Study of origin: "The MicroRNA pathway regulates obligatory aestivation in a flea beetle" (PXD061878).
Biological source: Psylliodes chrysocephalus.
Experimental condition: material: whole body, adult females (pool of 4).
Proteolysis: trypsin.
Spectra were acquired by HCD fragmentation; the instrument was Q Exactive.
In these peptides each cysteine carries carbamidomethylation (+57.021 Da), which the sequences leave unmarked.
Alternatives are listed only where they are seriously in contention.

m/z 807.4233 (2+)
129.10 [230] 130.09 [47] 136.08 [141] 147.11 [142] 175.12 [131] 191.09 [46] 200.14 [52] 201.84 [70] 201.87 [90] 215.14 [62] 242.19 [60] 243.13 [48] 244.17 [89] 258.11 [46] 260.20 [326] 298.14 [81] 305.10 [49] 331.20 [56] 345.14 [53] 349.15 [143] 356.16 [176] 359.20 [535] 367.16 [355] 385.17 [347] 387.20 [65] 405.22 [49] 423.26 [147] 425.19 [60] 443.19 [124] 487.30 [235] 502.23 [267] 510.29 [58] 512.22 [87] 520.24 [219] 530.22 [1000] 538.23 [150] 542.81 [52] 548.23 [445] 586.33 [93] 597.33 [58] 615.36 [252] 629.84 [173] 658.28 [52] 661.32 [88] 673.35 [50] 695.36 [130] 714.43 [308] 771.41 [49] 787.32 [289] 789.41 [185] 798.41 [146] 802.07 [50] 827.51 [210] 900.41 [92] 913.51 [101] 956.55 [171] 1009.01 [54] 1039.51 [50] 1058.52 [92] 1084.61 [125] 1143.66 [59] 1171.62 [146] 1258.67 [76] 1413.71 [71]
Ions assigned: y1 +R at 175.12, y3 +PS at 359.20, y4 +K at 487.30, y5 +Q at 615.36, y6 +V at 714.43, y7 +I at 827.51, y8 +E at 956.55, y9 +Q at 1084.61, y9++ at 542.81, y10 +S at 1171.62, y10++ at 586.33, y11 +S at 1258.67, y11++ at 629.84, y12++ +M at 695.36, b3 +(-17.03)-QIM at 356.16, b4 +S at 443.19, b5 +S at 530.22, b6 +Q at 658.28, b7 +E at 787.32, b8 +I at 900.41, b4-H2O at 425.19, b5-H2O at 512.22, a5 at 502.23, precursor-H2O++ at 798.41, internal-EI-CO at 215.14, internal-EI at 243.13, internal-QE at 258.11, internal-SQE at 345.14
ID: (-17.03)-QIMSSQEIVQKPSR
Posterior probability: 0.99
Other candidates: n/a
Formula: C68H116N20O23S
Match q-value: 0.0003
Protein: Ig-like domain-containing protein (PSYICH_LOCUS13317, A0A9P0D3B4)
Position in protein: 2212-2225
Protein's organism: Psylliodes chrysocephalus
Observed mass: 1612.832 Da